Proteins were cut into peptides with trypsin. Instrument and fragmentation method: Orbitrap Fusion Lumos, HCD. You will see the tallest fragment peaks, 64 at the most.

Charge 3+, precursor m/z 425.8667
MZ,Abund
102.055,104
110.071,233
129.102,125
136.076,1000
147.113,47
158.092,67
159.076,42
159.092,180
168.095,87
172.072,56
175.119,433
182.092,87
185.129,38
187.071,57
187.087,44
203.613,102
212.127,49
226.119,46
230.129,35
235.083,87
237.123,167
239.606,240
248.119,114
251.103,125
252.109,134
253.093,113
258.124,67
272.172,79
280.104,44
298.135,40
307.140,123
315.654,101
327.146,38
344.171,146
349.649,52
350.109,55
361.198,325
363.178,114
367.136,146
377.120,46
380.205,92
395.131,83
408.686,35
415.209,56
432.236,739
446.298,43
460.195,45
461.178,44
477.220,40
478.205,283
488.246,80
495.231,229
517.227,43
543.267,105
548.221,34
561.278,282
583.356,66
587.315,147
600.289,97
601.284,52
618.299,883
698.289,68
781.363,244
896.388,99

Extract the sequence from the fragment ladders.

The precursor has m/z 425.8667 and charge 3+, which gives a neutral mass of 1274.578 Da.

The y ladder begins at 19.018 (water plus a proton) and is read from the C-terminus:
y1 175.119: +156.101 = R
y2 361.198: +186.079 = W
y3 432.236: +71.038 = A
y4 561.278: +129.042 = E
y5 618.299: +57.021 = G
y6 781.363: +163.064 = Y
y7 896.388: +115.025 = D
Last y -> MH+ (whole peptide): 379.20 = an unresolved gap

b series, reading in from the N-terminus, initial value a proton (1.007):
b(n) 380.205: +379.198 = an unresolved gap
b(n) 495.231: +115.026 = D

Combined: <379.198>DYGEAWR. These steps give only the mass of each gap.

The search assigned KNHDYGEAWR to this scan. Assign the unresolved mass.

Gap 379.198 -> KNH (379.197)
The whole peptide comes to 1274.579 Da, against 1274.578 measured.

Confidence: secure
Assignments:
175.119,y1
361.198,y2
432.236,y3
561.278,y4
618.299,y5
781.363,y6
896.388,y7
517.227,y8++
380.205,b3
495.231,b4
248.119,b4++
158.092,y1-NH3
344.171,y2-NH3
415.209,y3-NH3
543.267,y4-H2O
600.289,y5-H2O
226.119,b2-NH3
363.178,b3-NH3
182.092,b3-NH3++
477.220,b4-H2O
478.205,b4-NH3
239.606,b4-NH3++
698.289,b6-NH3
349.649,b6-NH3++
159.076,GE-CO internal
187.071,GE internal
230.129,AW-CO internal
252.109,NH internal
253.093,HD internal
258.124,AW internal
367.136,NHD internal
102.055,immonium E
110.071,immonium H
136.076,immonium Y
159.092,immonium W